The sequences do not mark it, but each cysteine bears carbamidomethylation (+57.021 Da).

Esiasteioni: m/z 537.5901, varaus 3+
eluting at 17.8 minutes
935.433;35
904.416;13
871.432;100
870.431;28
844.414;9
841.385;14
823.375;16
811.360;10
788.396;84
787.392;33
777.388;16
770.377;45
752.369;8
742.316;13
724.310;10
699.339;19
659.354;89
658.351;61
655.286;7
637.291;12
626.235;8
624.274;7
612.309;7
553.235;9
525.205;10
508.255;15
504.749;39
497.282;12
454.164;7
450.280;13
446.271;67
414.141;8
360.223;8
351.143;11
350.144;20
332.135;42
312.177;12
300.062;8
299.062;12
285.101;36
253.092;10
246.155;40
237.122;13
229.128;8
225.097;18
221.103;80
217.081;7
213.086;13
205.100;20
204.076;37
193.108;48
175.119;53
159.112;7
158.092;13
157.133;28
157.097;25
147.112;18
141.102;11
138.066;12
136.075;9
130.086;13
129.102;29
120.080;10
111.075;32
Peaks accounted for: 147.112 y1 | 360.223 y3 | 497.282 y4 | 612.309 y5 | 699.339 y6 | 770.377 y7 | 508.255 b5 | 655.286 b6 | 742.316 b7 | 841.385 b8 | 129.102 y1-H2O | 130.086 y1-NH3 | 752.369 y7-H2O | 724.310 b7-H2O | 777.388 b8-CH4SO | 823.375 b8-H2O | 157.133 a2
Call: ALDHAM[+15.9949]SVASDHNVK, 99%
Theoretical neutral mass: 1609.7519 Da; Intensity explained: 18%; Species: Homo sapiens; Order not fixed by the main ion series: A1-A5, N13-V14
Looks chimeric with: HM[+15.9949]EPDLSAR/2 at m/z 536.25, with 175.119 y1 | 246.155 y2 | 285.101 b2 | 414.141 b3 | 446.271 y4 | 658.351 y6 | 787.392 y7

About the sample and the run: The study covers Caenorhabditis elegans and Homo sapiens. Digested with trypsin. Acquisition details: instrument Q Exactive HF, fragmentation HCD.